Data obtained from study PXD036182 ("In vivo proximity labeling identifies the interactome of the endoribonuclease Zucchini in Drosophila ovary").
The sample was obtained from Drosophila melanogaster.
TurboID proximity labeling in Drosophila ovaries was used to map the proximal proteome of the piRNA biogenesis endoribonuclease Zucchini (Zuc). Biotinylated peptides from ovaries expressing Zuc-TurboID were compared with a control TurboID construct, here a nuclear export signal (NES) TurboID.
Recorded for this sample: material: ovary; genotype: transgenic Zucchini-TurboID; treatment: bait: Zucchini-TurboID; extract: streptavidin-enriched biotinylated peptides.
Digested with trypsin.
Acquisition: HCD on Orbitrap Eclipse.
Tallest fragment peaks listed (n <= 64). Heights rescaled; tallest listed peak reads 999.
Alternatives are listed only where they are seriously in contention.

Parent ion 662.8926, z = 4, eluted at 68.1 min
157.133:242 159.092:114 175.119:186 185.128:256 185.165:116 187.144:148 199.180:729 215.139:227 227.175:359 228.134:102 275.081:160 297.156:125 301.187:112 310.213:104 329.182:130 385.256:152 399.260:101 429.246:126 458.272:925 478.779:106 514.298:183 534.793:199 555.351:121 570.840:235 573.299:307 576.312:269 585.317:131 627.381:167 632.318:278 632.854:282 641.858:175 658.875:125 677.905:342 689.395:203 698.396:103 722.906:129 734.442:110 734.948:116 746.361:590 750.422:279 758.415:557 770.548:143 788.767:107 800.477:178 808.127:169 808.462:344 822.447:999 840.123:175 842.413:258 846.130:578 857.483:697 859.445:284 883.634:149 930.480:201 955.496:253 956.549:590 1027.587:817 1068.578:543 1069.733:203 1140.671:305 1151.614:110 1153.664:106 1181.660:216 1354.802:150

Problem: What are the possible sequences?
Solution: ILENLRGGTNIITLLAVVK[+57.0215]DPVSR - 0.90

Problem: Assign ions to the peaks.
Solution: 458.272 [y4] | 1027.587 [y9] | 199.180 [a2] | 857.483 [y7] | 956.549 [y8] | 758.415 [y6] | 1068.578 [b10] | 227.175 [b2] | 808.462 [y22 3+ 13C] | 677.905 [y12 2+] | 573.299 [y5] | 1140.671 [y10] | 185.128 [int(LA)] | 157.133 [int(LA-CO)] | 570.840 [y10 2+] | 215.139 [int(IT)] | 1181.660 [b11] | 534.793 [b10 2+] | 175.119 [y1] | 514.298 [y9 2+] | 808.127 [y22 3+] | 627.381 [y11 2+] | 1354.802 [y12] | 187.144 [int(IT-CO)] | 329.182 [int(TNI)] | 429.246 [y7 2+] | 734.948 [y13 2+ 13C] | 734.442 [y13 2+] | 1153.664 [a11] | 478.779 [y8 2+] | 698.396 [b13 2+] | 228.134 [int(NL)] | 399.260 [int(TLLA)]

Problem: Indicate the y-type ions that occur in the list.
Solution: y1, y4, y5, y6, y7, y8, y9, y10, y11, y12, y13 and y22.

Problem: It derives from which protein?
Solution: Casein kinase II subunit alpha (CkIIalpha, P08181), residues 82 to 105.

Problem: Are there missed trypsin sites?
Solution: 1 found, after R6.